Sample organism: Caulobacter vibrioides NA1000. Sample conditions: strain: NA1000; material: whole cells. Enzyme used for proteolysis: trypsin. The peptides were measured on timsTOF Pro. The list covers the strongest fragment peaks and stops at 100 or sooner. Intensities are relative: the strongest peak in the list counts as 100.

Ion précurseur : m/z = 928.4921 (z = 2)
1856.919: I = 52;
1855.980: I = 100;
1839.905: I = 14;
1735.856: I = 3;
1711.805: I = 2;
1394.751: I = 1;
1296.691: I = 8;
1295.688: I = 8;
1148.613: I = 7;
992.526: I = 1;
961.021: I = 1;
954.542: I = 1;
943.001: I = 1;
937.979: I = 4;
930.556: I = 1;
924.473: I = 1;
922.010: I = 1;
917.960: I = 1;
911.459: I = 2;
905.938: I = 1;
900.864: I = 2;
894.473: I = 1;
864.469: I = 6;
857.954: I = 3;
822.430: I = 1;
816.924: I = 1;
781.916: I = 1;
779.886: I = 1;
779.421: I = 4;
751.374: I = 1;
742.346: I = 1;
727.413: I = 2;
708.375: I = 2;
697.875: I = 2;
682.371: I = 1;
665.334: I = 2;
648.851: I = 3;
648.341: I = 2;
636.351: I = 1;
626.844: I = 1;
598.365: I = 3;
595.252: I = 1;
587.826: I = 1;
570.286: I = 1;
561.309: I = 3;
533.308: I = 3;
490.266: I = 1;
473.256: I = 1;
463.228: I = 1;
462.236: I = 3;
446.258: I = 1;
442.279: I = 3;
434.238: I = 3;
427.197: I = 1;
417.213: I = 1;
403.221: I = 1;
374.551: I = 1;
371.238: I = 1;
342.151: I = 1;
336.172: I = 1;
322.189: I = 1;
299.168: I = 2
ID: AAGVYVFGGGIHEGVAPVR (very strong)
Formula: C85H130N24O23 | Bonds covered: 10 of 18 | Organism: Caulobacter vibrioides
Peak identities:
  371.238 y3
  442.279 y4
  598.365 y6
  727.413 y7
  864.469 y8
  1148.613 y12
  1295.688 y13
  648.341 y13²⁺
  1394.751 y14
  697.875 y14²⁺
  779.421 y15²⁺
  299.168 b4
  462.236 b5
  561.309 b6
  708.375 b7
  822.430 b9
  992.526 b11
  434.238 a5
  533.308 a6
  1855.980 precursor
  1296.691 y13 iso1